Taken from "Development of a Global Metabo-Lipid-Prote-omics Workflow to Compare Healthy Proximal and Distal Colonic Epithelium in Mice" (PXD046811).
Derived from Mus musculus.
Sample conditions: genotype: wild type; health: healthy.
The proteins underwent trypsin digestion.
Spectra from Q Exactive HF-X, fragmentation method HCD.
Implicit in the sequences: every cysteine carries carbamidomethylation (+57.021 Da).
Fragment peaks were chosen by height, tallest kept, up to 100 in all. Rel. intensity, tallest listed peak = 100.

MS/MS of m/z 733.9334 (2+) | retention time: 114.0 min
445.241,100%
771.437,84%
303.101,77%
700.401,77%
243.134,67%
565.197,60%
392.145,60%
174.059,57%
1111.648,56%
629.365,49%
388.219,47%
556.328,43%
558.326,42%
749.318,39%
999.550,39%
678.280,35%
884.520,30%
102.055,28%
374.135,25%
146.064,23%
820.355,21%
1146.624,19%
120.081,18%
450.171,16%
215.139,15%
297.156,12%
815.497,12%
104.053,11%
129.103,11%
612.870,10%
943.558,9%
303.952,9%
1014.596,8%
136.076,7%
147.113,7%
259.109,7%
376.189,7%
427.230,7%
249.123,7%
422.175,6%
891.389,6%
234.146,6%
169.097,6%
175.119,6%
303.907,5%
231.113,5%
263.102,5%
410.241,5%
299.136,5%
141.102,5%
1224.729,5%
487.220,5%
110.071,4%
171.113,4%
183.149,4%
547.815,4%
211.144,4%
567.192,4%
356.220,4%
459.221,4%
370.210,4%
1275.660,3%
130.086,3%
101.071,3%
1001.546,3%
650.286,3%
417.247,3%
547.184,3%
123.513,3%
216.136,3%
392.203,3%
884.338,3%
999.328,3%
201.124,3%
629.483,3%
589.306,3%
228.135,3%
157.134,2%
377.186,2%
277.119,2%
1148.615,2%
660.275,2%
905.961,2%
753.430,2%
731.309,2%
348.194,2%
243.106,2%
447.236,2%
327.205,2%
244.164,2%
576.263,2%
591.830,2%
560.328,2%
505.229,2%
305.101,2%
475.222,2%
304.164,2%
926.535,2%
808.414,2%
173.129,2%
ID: LEIPAQLATLLER
Confidence: confident, 99%
Modifications: none
Calculated monoisotopic mass: 1465.8504 Da
Precursor error: +1.2 ppm
Bond coverage: 8 of 12
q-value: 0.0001
Protein match: Myosin XVB (Myo15b, I7HPW8)
Position in protein: 1428-1440
Order not shown by the fragments: L1-E2, L7-L10
Identified fragments:
Q immonium	101.071
E immonium	102.055
y1	175.119
a2	215.139
b2	243.134
y2	304.164
b3	356.220
y3	417.247
y10-NH3++	547.815
y10++	556.328
y11++	612.870
y7	815.497
y8-NH3	926.535
y8	943.558
y9	1014.596
y10	1111.648
y11	1224.729